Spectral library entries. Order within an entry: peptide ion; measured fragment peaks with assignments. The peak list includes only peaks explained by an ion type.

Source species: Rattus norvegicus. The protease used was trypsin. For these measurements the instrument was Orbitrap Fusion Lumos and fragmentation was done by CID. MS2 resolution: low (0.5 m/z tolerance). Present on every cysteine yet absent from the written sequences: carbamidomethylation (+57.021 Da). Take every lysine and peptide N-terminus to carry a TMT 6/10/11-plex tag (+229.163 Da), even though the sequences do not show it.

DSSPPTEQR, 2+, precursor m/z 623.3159
267.1 25 y4^2
285.2 35 y2-H2O
286.1 89 y2-NH3
303.2 579 y2
345.2 269 b1
404.2 38 a2
432.3 132 y3 or b2
491.2 102 a3
501.2 81 b3-H2O
519.2 547 b3
598.4 41 b4-H2O
613.4 37 y5-NH3
614.4 505 prec-H2O^2
630.3 26 y5
710.3 64 y6-NH3
727.4 447 y6
814.4 299 y7 or b6
883.4 30 y8-H2O
901.4 432 y8
902.5 39 y8 13C
915.5 94 a7
925.5 124 b7-H2O
943.5 999 b7
944.4 44 b7 13C
1071.5 170 b8
Chance of being right: 99%

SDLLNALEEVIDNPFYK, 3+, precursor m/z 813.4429
376.3 219 y1
539.3 196 y2
540.2 59 y2 13C
543.6 211 b8^2
608.0 387 b9^2
657.5 999 b10^2
686.3 70 y3
714.0 565 b11^2
765.4 143 y4-H2O
772.3 59 b5
783.5 448 y4
784.5 142 y4 13C
828.6 180 b13^2
843.5 96 b6
877.3 123 b14^2
897.5 238 y5
898.5 62 y5 13C
950.7 184 b15^2
956.5 190 b7
957.6 81 b7 13C
994.5 74 y6-H2O
1012.5 205 y6
1013.6 149 y6 13C
1032.3 251 b16^2
1085.7 83 b8
1125.6 120 y7
1126.6 82 y7 13C
1214.7 104 b9
1313.7 80 b10
1314.7 69 b10 13C
Chance of being right: 99%

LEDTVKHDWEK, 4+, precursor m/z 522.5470
253.1 33 y2^2
376.2 175 y1
377.3 28 y1 13C
428.0 166 b7^3
434.4 82 y6^3
466.5 999 b8^3
472.4 162 y5^2 or b2
487.3 30 y2-H2O
501.2 820 y8^3
505.3 280 y2
506.2 64 y2 13C
518.1 93 prec-H2O^4
571.6 179 b10^3
573.0 495 b6^2
587.3 312 b3
588.2 97 b3 13C
641.5 218 b7^2
651.1 101 y6^2
670.4 22 b4-H2O
688.4 66 b4
689.4 19 b4 13C
691.4 288 y3
692.3 100 y3 13C
787.5 25 b5
806.4 118 y4
807.4 45 y4 13C
943.4 20 y5
Chance of being right: 99%